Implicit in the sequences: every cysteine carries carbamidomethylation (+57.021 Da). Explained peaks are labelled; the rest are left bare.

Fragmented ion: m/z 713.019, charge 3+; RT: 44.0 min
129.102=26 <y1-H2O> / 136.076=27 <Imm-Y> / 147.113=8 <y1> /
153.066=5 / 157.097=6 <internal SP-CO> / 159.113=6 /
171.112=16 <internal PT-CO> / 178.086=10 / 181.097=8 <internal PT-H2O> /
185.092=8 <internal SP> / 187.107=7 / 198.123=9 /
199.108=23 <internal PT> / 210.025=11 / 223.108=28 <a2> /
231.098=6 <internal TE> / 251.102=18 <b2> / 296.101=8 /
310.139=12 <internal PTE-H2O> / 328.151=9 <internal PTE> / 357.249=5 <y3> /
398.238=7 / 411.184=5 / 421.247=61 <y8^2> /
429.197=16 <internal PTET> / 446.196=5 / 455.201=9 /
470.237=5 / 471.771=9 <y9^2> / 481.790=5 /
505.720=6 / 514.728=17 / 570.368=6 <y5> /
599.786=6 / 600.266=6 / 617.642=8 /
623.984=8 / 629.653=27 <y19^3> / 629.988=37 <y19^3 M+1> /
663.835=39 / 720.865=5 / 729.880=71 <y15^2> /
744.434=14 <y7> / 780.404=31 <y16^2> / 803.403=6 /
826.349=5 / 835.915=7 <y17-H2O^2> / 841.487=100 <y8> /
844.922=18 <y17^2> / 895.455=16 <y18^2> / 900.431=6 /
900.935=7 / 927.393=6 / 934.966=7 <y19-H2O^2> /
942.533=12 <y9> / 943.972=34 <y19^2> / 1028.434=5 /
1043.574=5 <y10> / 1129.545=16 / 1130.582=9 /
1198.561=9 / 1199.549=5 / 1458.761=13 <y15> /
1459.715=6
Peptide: YSPTETPSGSSTTPSSGRPLK
Confidence in the match: confident
Next best: none
Elemental formula: C90H145N25O35; Calculated monoisotopic mass: 2136.0335 Da; Explained intensity: 72%; Bond coverage: 12 of 20; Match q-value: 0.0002; Neutral mass: 2136.035 Da; Cleavage: one end was not made by the enzyme; Order taken from the database: Y1-S2, P7-S11, G17-R18, P19-L20

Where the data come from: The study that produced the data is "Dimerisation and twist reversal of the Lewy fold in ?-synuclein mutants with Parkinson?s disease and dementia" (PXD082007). Derived from Homo sapiens. The sample: material: brain; extract: sarkosyl-insoluble fraction; method: label-free LC-MS/MS, Q Exactive Plus. The enzyme used for digestion was trypsin. Fragmentation type: HCD.